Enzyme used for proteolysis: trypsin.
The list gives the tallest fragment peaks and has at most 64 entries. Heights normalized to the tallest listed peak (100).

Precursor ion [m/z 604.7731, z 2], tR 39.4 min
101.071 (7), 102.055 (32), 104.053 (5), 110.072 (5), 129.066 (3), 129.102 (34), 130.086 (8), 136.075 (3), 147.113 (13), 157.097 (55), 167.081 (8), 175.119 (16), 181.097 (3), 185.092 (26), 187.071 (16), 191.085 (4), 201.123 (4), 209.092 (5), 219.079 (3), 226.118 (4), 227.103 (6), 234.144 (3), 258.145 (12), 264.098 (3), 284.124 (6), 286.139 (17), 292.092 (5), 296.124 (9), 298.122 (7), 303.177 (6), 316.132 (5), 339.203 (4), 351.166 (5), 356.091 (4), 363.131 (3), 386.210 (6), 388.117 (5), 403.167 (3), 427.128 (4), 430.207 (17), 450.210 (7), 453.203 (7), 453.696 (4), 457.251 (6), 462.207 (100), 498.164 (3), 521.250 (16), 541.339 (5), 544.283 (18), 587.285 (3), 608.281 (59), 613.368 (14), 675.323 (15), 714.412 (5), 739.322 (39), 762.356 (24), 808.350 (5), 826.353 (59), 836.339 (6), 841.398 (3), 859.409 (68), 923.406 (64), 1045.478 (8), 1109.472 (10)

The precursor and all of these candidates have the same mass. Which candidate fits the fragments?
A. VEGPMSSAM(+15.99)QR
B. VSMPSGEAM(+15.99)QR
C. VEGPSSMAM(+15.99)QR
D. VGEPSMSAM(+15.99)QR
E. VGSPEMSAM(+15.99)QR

Select D (VGEPSMSAM(+15.99)QR).

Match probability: 99%
Identified fragments: 462.207 y8++, 859.409 y8-CH4SO, 923.406 y8, 826.353 y7, 608.281 y5, 157.097 b2, 739.322 y6, 129.102 a2, 102.055 imm(E), 185.092 int PS, 762.356 y7-CH4SO, 544.283 y5-CH4SO, 430.207 y8-CH4SO++, 286.139 b3, 175.119 y1, 521.250 y4, 187.071 int GE, 675.323 y6-CH4SO, 258.145 a3, 1109.472 y10, 167.081 int PS-H2O, 1045.478 y10-CH4SO, 101.071 imm(Q), 450.210 y3, 298.122 int PSM-H2O, 453.203 y8-H2O++, 303.177 y2, 227.103 int EP, 284.124 int GEP, 457.251 y4-CH4SO, 104.053 imm(M), 209.092 int EP-H2O, 316.132 int PSM, 808.350 y7-H2O, 191.085 int SM-CO, 453.696 y8-NH3++, 219.079 int SM, 403.167 int PSMS